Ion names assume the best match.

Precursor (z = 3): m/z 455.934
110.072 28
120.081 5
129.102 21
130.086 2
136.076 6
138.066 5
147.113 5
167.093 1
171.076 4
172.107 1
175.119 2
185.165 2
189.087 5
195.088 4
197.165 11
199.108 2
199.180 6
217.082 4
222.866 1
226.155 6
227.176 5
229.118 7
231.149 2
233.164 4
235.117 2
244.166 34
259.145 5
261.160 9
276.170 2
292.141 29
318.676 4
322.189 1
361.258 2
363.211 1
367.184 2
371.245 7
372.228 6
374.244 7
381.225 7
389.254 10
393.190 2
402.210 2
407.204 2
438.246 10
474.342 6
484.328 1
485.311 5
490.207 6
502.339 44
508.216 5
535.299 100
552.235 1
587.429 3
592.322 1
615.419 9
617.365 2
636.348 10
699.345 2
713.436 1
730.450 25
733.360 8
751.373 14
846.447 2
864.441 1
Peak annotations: 147.113 = y1 | 244.166 = y2 | 381.225 = y3 | 438.246 = y4 | 535.299 = y5 | 636.348 = y6 | 318.676 = y6^2+ | 751.373 = y7 | 276.170 = b2 | 389.254 = b3 | 502.339 = b4 | 615.419 = b5 | 730.450 = b6 | 129.102 = y1-H2O | 130.086 = y1-NH3 | 226.155 = y2-H2O | 363.211 = y3-H2O | 733.360 = y7-H2O | 367.184 = y7-H2O^2+ | 846.447 = y8-H2O | 259.145 = b2-NH3 | 371.245 = b3-H2O | 372.228 = b3-NH3 | 484.328 = b4-H2O | 485.311 = b4-NH3 | 361.258 = a3 | 474.342 = a4 | 587.429 = a5 | 167.093 = int(GH-CO) | 189.087 = int(DT-CO) | 195.088 = int(GH) | 199.108 = int(TP) | 199.180 = int(LL-CO) | 217.082 = int(DT) | 227.176 = int(LL) | 229.118 = int(ID) | 233.164 = int(FL-CO) | 235.117 = int(HP) | 261.160 = int(FL) | 292.141 = int(PGH) | 374.244 = int(FLL) | 393.190 = int(TPGH) | 110.072 = imm H | 120.081 = imm F
Putative peptide: KFLLIDTPGHPK
Estimated confidence: 99%
Competing matches: none
PTMs: none | Calculated monoisotopic mass: 1364.7816 Da | Explained intensity: 89% | Source protein: Signal recognition particle receptor subunit beta (SMACR_09603, A0A8S8ZKY3) | Species: Sordaria macrospora | Neutral mass: 1364.780 Da

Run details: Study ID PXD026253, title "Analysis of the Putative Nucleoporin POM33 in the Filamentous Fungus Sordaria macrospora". organism=Sordaria macrospora. Conditions of this sample: material: mycelium; medium: biomalt maize medium (BMM), liquid; time: 3 days growth; extract: anti-TagRFP-T pulldown, in-gel tryptic digest. The proteins were cleaved with trypsin. Spectra from Q Exactive HF. Fragment peaks have been charge-reduced to 1+ wherever their charge could be determined.